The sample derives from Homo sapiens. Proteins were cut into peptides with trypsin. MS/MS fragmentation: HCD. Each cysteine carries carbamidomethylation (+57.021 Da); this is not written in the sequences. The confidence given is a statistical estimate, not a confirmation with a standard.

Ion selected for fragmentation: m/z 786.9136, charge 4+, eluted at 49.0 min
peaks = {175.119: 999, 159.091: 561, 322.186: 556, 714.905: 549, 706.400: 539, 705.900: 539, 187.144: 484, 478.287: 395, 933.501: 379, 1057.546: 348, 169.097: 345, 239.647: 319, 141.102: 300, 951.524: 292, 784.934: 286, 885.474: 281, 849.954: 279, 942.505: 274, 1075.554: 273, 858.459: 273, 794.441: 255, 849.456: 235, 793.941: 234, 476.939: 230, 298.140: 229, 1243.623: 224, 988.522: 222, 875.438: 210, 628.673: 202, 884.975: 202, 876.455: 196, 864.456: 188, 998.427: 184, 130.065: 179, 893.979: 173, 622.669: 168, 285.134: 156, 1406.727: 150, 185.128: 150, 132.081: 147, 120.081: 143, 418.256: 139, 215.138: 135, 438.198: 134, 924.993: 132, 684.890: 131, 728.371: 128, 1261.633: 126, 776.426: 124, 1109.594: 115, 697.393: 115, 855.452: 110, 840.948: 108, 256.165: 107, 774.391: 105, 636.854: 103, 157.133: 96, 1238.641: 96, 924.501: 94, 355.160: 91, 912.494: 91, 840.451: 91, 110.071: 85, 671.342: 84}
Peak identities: 175.119 y1, 159.091 imm W, 714.905 y12^2, 706.400 y5, 705.900 y12-H2O^2, 187.144 a2, 478.287 y3, 933.501 y17-H2O^2, 1057.546 b9-H2O, 169.097 internal PA, 239.647 y3^2, 141.102 internal PA-CO, 784.934 y14-H2O^2, 885.474 y16-NH3^2, 849.954 y15-NH3^2, 942.505 y17^2, 1075.554 b9, 858.459 y15^2, 794.441 y14^2 13C, 849.456 y15-H2O^2, 793.941 y14^2, 476.939 y12^3, 298.140 internal PAE, 1243.623 b10-H2O, 988.522 b8, 875.438 b7, 628.673 y17^3, 884.975 y16-H2O^2, 893.979 y16^2, 285.134 internal FH, 1406.727 y24-NH3^2, 120.081 imm F, 215.138 b2, 728.371 b6, 1261.633 b10, 355.160 internal PAEG, 110.071 imm H
Possible peptides:
  TLTQFHFLSWPAEGTPASTRPLLDFRR | firm, 99%
Formula: C145H218N40O39
Backbone bonds with an ion: 13 of 26
Observed mass: 3143.625 Da
Residues whose order the peaks leave open: T1-L2, T3-H6, G14-T15, P16-L22, L23-D24, F25-R26